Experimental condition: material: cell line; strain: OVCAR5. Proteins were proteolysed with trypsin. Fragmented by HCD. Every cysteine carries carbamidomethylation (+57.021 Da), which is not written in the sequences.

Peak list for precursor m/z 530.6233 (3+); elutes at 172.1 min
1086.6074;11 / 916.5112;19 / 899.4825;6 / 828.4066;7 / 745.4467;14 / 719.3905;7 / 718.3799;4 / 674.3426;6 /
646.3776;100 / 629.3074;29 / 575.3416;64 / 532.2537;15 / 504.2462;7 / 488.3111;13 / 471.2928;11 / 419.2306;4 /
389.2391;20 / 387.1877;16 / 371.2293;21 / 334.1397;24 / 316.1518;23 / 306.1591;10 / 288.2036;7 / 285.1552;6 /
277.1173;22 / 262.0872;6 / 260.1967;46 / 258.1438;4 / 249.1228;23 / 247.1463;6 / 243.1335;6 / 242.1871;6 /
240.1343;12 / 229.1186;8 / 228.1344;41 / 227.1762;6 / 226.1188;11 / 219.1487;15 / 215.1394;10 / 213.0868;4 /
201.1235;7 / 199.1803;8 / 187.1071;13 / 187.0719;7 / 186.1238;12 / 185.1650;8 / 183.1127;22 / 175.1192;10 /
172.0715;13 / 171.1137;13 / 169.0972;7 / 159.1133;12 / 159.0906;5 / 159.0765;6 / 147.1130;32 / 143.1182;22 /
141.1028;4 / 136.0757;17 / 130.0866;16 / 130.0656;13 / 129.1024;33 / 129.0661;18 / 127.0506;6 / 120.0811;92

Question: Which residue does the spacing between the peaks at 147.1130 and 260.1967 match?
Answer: A difference of 113.0837 is observed; it matches leucine or isoleucine (L/I), residue mass 113.0841.

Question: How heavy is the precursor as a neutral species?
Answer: 1588.848 Da, from (m/z − 1.00728) × 3.

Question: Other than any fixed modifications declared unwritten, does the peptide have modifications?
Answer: No.

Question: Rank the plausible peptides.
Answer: GAVFEGLGNVASVELK 99%

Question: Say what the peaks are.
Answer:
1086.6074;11 y11 / 916.5112;19 y9 / 899.4825;6 y9-NH3 / 828.4066;7 unknown / 745.4467;14 y7 / 719.3905;7 unknown / 718.3799;4 unknown / 674.3426;6 unknown /
646.3776;100 y6 / 629.3074;29 unknown / 575.3416;64 y5 / 532.2537;15 unknown / 504.2462;7 b5 / 488.3111;13 y4 / 471.2928;11 unknown / 419.2306;4 unknown /
389.2391;20 y3 / 387.1877;16 internal ASVE / 371.2293;21 y3-H2O / 334.1397;24 internal FEG / 316.1518;23 internal SVE / 306.1591;10 unknown / 288.2036;7 unknown / 285.1552;6 internal LGN /
277.1173;22 internal FE / 262.0872;6 unknown / 260.1967;46 y2 / 258.1438;4 internal VAS / 249.1228;23 internal FE-CO / 247.1463;6 internal VF / 243.1335;6 internal EL / 242.1871;6 y2-H2O /
240.1343;12 internal VAS-H2O / 229.1186;8 internal VE / 228.1344;41 b3 / 227.1762;6 unknown / 226.1188;11 unknown / 219.1487;15 internal VF-CO / 215.1394;10 internal EL-CO / 213.0868;4 unknown /
201.1235;7 internal VE-CO / 199.1803;8 unknown / 187.1071;13 internal SV / 187.0719;7 internal EG / 186.1238;12 unknown / 185.1650;8 unknown / 183.1127;22 unknown / 175.1192;10 unknown /
172.0715;13 internal GN / 171.1137;13 internal AV / 169.0972;7 internal SV-H2O / 159.1133;12 internal SV-CO / 159.0906;5 unknown / 159.0765;6 internal AS / 147.1130;32 y1 / 143.1182;22 internal AV-CO /
141.1028;4 unknown / 136.0757;17 unknown / 130.0866;16 y1-NH3 / 130.0656;13 unknown / 129.1024;33 y1-H2O / 129.0661;18 b2 / 127.0506;6 unknown / 120.0811;92 Imm-F

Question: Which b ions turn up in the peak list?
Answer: b2, b3 and b5.

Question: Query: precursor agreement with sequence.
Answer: m/z calculated: 530.6226. Resulting error: +1.3 ppm.

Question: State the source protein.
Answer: Protein Njmu-R1 (C17orf75, Q9HAS0), residues 101 to 116.

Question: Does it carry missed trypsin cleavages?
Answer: The peptide contains none.